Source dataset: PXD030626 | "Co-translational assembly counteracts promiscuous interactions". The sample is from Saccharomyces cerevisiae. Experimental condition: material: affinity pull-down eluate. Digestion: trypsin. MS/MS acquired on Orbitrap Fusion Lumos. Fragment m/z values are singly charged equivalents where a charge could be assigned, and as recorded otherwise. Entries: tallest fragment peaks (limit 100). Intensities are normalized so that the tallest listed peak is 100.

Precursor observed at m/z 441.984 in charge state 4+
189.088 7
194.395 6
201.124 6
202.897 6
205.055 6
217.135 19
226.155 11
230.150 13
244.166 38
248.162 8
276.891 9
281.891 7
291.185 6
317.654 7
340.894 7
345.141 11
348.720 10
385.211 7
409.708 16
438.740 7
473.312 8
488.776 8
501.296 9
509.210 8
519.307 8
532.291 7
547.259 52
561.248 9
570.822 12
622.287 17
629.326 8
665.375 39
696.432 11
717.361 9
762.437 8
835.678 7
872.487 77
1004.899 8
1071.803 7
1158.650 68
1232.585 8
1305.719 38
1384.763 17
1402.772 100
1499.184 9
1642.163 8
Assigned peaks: {"244.166": "y2 +PK", "473.312": "y4 +TK", "872.487": "y8", "1158.650": "y11 +GTK", "1305.719": "y12 +F", "1402.772": "y13 +P", "226.155": "y2-H2O", "570.822": "y11-H2O++", "1384.763": "y13-H2O", "345.141": "b4-H2O", "189.088": "int ST", "230.150": "int TK", "629.326": "int PNTSTK"}
Top candidate: SSSTPFGTKPNTSTKPK [0.90]
Molecular formula: C76H125N21O27
Calculated mass: 1763.9054 Da
Bonds covered: 6 of 16
Neutral mass: 1763.907 Da
Peptide ends: one end was not made by the enzyme